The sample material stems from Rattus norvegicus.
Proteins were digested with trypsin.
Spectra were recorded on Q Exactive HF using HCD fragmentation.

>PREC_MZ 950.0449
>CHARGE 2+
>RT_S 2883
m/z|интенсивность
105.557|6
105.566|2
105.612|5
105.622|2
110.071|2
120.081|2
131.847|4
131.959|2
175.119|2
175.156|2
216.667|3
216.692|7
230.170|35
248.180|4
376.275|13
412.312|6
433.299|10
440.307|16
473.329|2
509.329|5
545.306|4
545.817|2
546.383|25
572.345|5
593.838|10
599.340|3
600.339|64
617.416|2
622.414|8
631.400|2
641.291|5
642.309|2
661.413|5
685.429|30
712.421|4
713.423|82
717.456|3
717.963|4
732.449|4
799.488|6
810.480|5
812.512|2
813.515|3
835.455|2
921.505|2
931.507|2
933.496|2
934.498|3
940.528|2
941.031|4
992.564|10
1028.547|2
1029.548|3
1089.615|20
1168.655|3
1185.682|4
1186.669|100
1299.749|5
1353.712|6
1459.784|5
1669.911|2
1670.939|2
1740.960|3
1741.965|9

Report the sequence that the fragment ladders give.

Taking the precursor at m/z 950.0449 with its charge of 2+, we get a neutral mass of 1898.075 Da.

y series, C-terminal end first, starting from the mass of water plus a proton (19.018):
y1 376.275: +357.257 = K(+229.16)
y2 433.299: +57.024 = G
y3 546.383: +113.084 = L/I
y4 661.413: +115.030 = D
y5 732.449: +71.036 = A
y7 992.564: +260.115 = a mass that would fit L/I + M(+15.99), or P + Y
y8 1089.615: +97.051 = P
y9 1186.669: +97.054 = P
y10 1299.749: +113.080 = L/I
y11 1459.784: +160.035 = C(+57.02)
Spacing between the final y ion and MH+: 439.30 = a mass that would fit L/I + P, after taking off the terminal +229.16

b series from the N-terminal end, starting value H+ (1.007):
b2 440.307: +439.300 = a mass that would fit L/I + P, after taking off the terminal +229.16
b3 600.339: +160.032 = C(+57.02)
b4 713.423: +113.084 = L/I
b5 810.480: +97.057 = P
b ion 1353.712: +543.232 = a stretch that the mass alone does not identify
How far from the last b ion to MH+ minus water? 527.36 = a stretch that the mass alone does not identify

The steps fix <gap 439.300>C[Carbamidomethyl]LPP<gap 260.115>ADLGK[TMT6plex], where a mass stands for residues that they leave open. L stands for leucine or isoleucine, which have the same mass.

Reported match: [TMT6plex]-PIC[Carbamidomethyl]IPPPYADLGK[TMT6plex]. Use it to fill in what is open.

- [TMT6plex]-PI: calculated 439.300, observed 439.300
- PY: calculated 260.116, observed 260.115
The peptide's calculated mass is 1898.074 Da.

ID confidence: 99%
Peaks accounted for:
376.275,y1
433.299,y2
546.383,y3
661.413,y4
732.449,y5
992.564,y7
1089.615,y8
1186.669,y9
593.838,y9²⁺
1299.749,y10
1459.784,y11
440.307,b2
600.339,b3
713.423,b4
810.480,b5
1353.712,b10
1168.655,y9-H2O
412.312,a2
572.345,a3
685.429,a4
641.291,int(PPPYAD)
230.170,whole tag